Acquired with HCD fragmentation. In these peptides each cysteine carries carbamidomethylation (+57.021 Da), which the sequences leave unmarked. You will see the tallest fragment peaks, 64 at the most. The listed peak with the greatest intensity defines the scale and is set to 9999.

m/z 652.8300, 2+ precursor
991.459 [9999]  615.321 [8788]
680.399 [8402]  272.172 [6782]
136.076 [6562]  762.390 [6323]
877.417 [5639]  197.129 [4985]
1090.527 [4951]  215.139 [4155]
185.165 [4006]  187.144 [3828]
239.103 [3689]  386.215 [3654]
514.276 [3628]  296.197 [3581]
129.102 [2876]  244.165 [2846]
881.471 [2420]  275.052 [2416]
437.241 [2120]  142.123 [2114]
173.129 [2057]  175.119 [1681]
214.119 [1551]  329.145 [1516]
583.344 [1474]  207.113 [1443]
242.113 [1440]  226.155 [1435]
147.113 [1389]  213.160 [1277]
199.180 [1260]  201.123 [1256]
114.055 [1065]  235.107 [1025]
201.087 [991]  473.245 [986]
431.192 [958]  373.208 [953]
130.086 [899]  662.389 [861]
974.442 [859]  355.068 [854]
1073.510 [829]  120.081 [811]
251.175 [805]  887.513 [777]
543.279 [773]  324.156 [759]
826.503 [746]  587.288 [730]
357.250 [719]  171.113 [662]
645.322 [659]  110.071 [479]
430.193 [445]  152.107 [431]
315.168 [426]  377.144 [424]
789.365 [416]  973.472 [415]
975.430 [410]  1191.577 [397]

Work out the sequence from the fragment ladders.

Precursor at m/z 652.8300 and 2+, hence neutral mass 1303.645 Da.

Series: y; read from: C-terminus; start: water plus a proton (19.018):
y1 175.119: +156.101 = R
y2 272.172: +97.053 = P
y3 386.215: +114.043 = N
y4 514.276: +128.061 = Q
y5 615.321: +101.045 = T
y6 762.390: +147.069 = F
y7 877.417: +115.027 = D
y8 991.459: +114.042 = N
y9 1090.527: +99.068 = V
y10 1191.577: +101.050 = T
Last y -> MH+ (whole peptide): 113.08 = L/I

The b series is read from the N-terminus and starts from a proton (1.007):
b2 215.139: +214.132 = a gap that may be L/I + T (this step gives no order)
b? 543.279: +328.140 = a gap (residues unknown)

Peptide: ITVNDFTQNPR | calculated mass: 1303.652 Da. Caveat: nothing in these steps tells L from I.

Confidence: 90%
What each peak is: {"175.119": "y1+", "272.172": "y2+", "386.215": "y3+", "514.276": "y4+", "615.321": "y5+", "762.390": "y6+", "877.417": "y7+", "991.459": "y8+", "1090.527": "y9+", "1191.577": "y10+", "215.139": "b2+", "543.279": "b5+", "974.442": "y8-NH3+", "1073.510": "y9-NH3+", "587.288": "y10-H2O++", "197.129": "b2-H2O+", "296.197": "b3-H2O+", "187.144": "a2+", "173.129": "TV-CO internal", "201.123": "TV internal", "214.119": "VN internal", "315.168": "TVN internal", "329.145": "VND internal", "377.144": "NDF internal", "430.193": "TVND internal", "120.081": "imm(F)"}